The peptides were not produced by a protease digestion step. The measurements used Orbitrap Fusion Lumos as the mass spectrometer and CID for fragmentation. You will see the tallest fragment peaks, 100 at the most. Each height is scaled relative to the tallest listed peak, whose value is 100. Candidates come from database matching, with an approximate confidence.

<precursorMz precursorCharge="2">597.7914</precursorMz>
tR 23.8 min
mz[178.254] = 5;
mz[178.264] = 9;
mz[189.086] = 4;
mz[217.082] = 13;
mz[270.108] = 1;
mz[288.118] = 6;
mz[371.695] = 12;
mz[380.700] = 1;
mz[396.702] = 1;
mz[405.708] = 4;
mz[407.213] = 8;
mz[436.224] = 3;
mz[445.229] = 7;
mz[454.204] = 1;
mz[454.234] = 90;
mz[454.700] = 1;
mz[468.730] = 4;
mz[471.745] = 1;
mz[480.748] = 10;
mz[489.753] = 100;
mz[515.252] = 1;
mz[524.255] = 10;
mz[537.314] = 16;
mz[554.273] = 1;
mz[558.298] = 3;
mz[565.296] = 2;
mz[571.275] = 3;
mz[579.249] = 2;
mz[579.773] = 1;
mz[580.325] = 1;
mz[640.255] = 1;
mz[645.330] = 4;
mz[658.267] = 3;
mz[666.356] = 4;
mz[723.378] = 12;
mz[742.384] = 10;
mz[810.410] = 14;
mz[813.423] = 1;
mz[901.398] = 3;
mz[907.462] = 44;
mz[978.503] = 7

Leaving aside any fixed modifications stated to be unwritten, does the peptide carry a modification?
Modifications to report: none.

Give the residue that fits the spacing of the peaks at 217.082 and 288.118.
With a residue mass of 71.037, alanine (A) matches the gap of 71.036.

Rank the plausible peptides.
#1 SEAPSGESRKF	very strong, 99%

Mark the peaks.
189.086 [a2]; 217.082 [b2]; 270.108 [b3-H2O]; 288.118 [b3]; 396.702 [y7-H2O++]; 405.708 [y7++]; 445.229 [y8-H2O++]; 454.234 [y8++]; 480.748 [y9-H2O++]; 489.753 [y9++]; 515.252 [b10++]; 537.314 [y4]; 554.273 [y10++]; 640.255 [b7-H2O]; 658.267 [b7]; 666.356 [y5]; 723.378 [y6]; 810.410 [y7]; 901.398 [b9]; 907.462 [y8]; 978.503 [y9]

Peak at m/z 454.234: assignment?
mz=454.234; ion=y8++; description=the last 8 residues (PSGESRKF), charge 2+

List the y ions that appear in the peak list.
y4, y5, y6, y7, y8, y9 and y10.

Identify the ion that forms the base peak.
At m/z 489.753 the ion is y9++, which denotes the last 9 residues (APSGESRKF), charge 2+.

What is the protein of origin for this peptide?
Eukaryotic translation initiation factor 3 subunit C-like protein (EIF3CL, B5ME19), residues 201 to 211; it is shared, with other genes numbering 1.